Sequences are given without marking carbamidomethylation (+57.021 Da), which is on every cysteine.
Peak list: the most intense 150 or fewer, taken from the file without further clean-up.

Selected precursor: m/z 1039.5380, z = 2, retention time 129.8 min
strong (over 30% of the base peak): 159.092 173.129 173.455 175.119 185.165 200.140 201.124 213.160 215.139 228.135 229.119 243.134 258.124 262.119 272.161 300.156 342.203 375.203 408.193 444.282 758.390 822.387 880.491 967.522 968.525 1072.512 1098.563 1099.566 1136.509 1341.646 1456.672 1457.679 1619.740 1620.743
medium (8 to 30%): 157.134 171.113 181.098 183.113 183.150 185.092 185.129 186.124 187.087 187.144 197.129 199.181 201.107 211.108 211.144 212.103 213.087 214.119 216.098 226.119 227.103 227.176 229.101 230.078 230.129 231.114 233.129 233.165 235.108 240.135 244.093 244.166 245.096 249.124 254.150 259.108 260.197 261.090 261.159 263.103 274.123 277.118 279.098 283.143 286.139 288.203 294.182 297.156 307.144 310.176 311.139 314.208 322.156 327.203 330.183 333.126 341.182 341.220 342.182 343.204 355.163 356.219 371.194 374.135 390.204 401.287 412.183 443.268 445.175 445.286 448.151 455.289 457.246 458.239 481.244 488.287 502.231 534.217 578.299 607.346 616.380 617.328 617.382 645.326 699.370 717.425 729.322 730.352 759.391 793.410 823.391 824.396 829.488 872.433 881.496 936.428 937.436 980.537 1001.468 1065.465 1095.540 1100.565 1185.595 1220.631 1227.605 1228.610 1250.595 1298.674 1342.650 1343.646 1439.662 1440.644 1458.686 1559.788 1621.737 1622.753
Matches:
* VLEIFNLLAENPM(ox)GLTCK - 0.99
Modified residues: oxidation on M13 | Elemental formula: C92H152N22O28S2 | Precursor mass error: +1.3 ppm | Matched intensity: 20% | Bond coverage: 11 of 17 | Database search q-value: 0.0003 | From protein: Transcriptional regulator, IclR family, C-terminal domain protein (HMPREF0397_0447, D5RB62) | Location: 16-33 | Taxon: Fusobacterium nucleatum | Observed mass: 2077.061 Da | Order not shown by the fragments: V1-L2, F5-L7, P12-M13, G14-L15, C17-K18
Fragment annotation: 307.144 is y2, 408.193 is y3, 578.299 is y5, 822.387 is y7, 936.428 is y8, 1065.465 is y9, 1136.509 is y10, 213.160 is b2, 342.203 is b3, 455.289 is b4, 829.488 is b7, 758.390 is y7-CH4SO, 872.433 is y8-CH4SO, 1001.468 is y9-CH4SO, 1072.512 is y10-CH4SO, 1185.595 is y11-CH4SO, 1298.674 is y12-CH4SO, 730.352 is y13-NH3 2+, 1559.788 is y14-CH4SO, 699.370 is b6-NH3, 185.165 is a2, 314.208 is a3, 343.204 is b3 iso1, 759.391 is y7-CH4SO iso1, 823.391 is y7 iso1, 824.396 is y7 iso2, 937.436 is y8 iso1
Likely co-fragmented peptide: TVAWYDNEMSYTSQLIR (2+, m/z 1038.99): 175.119 is y1, 201.124 is b2, 272.161 is b3, 288.203 is y2, 401.287 is y3, 458.239 is b4, 616.380 is y5, 717.425 is y6, 880.491 is y7, 967.522 is y8, 1098.563 is y9, 1227.605 is y10, 1341.646 is y11, 1456.672 is y12, 1619.740 is y13

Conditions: The sample comes from Fusobacterium nucleatum subsp. nucleatum ATCC 23726. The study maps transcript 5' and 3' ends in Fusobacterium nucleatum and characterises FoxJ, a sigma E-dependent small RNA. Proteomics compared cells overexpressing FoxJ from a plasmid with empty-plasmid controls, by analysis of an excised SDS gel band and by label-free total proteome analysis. Recorded for this sample: strain: ATCC 23726; material: cells; genome: NZ_CP028109.1. The proteins were cleaved with trypsin. The spectra come from Orbitrap Fusion, and fragmentation was by HCD.